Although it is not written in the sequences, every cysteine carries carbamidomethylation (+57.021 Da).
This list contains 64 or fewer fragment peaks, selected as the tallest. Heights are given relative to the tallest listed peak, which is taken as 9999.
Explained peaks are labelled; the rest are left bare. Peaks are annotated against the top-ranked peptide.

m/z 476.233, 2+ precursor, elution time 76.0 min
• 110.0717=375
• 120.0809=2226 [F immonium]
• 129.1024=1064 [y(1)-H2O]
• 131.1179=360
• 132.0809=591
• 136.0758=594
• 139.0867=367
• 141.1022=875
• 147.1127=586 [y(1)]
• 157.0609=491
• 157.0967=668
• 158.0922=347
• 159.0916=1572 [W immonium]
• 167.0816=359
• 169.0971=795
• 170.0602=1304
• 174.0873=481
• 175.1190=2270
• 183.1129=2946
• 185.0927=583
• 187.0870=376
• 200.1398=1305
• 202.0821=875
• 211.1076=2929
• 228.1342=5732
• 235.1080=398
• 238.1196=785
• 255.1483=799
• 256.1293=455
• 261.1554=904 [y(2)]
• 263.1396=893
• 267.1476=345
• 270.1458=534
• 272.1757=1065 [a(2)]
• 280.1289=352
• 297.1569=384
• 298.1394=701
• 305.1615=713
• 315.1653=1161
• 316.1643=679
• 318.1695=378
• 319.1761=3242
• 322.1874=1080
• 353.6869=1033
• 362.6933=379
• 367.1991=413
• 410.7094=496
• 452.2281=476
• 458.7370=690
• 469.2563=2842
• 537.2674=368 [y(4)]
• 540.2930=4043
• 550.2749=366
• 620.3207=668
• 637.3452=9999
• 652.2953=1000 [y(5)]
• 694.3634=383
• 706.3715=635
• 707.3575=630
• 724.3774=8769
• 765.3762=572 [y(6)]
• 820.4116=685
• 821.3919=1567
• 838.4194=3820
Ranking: {"WIDFENK": 0.90}
Modified residues: none; Molecular formula: C45H62N10O13; Calculated mass: 950.4498 Da; Matched intensity: 11%; Bond coverage: 5 of 6; Observed mass: 950.451 Da

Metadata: Digestion protease: trypsin. MS2 fragmentation method: HCD.